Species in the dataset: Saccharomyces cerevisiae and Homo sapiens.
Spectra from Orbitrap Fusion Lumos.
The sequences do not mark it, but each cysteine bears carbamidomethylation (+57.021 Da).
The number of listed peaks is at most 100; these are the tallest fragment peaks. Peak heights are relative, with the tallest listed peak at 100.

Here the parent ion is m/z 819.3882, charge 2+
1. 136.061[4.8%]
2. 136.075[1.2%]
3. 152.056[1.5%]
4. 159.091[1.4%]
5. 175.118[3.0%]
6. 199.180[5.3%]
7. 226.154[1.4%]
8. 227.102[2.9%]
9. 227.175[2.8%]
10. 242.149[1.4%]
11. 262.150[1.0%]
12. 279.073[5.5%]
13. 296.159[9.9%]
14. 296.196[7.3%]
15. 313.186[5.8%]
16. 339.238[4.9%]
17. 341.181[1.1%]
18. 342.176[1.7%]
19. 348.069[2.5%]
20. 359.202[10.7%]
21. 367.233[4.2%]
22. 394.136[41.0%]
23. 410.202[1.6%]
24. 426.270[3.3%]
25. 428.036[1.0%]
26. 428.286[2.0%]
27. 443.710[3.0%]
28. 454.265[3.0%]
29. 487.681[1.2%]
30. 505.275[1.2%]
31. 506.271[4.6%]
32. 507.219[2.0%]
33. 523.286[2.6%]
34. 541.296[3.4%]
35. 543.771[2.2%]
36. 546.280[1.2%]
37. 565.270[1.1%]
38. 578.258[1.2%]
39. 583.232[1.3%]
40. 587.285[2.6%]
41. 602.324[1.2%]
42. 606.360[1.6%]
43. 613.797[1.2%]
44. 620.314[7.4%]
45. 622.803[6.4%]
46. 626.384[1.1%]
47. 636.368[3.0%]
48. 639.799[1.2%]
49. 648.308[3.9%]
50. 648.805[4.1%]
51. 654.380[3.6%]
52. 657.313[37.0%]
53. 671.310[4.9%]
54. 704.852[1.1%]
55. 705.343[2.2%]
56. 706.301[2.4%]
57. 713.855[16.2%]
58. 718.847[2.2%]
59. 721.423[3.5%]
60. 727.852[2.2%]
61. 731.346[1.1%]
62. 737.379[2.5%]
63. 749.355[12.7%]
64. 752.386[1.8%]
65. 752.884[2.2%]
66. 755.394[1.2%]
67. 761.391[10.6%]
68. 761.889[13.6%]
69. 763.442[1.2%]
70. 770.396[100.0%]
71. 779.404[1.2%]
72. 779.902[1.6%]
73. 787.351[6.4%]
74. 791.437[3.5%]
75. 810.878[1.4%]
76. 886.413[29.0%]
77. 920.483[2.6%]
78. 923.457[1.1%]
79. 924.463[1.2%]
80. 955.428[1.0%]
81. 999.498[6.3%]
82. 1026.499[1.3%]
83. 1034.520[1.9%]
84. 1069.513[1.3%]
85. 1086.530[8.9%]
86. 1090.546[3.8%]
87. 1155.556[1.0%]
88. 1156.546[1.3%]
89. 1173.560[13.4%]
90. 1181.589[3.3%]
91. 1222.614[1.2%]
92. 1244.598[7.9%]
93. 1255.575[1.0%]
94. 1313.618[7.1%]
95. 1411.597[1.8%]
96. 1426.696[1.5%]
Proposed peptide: ILS(+79.97)ASSIHENFPSR
Certainty: near certain
Close rivals: none in contention
Molecular formula: C68H109N20O25P
Error: +0.5 ppm
Cleavages seen: 12 of 13
Observed mass: 1636.762 Da
Assignments:
m/z 175.12: y1
m/z 262.15: y2
m/z 359.20: y3
m/z 506.27: y4
m/z 620.31: y5
m/z 749.36: y6
m/z 886.41: y7
m/z 443.71: y7^2
m/z 999.50: y8
m/z 1086.53: y9
m/z 543.77: y9^2
m/z 1173.56: y10
m/z 587.29: y10^2
m/z 1244.60: y11
m/z 622.80: y11^2
m/z 1411.60: y12
m/z 706.30: y12^2
m/z 227.18: b2
m/z 342.18: y3-17
m/z 731.35: y6-18
m/z 1155.56: y10-18
m/z 613.80: y11-18^2
m/z 1313.62: y12-98
m/z 657.31: y12-98^2
m/z 1426.70: y13-98
m/z 713.86: y13-98^2
m/z 296.20: b3-98
m/z 367.23: b4-98
m/z 454.27: b5-98
m/z 541.30: b6-98
m/z 654.38: b7-98
m/z 791.44: b8-98
m/z 920.48: b9-98
m/z 1034.52: b10-98
m/z 1181.59: b11-98
m/z 199.18: a2
m/z 770.40: parent-98^2
m/z 810.88: parent-17^2
m/z 1156.55: y10-18 13C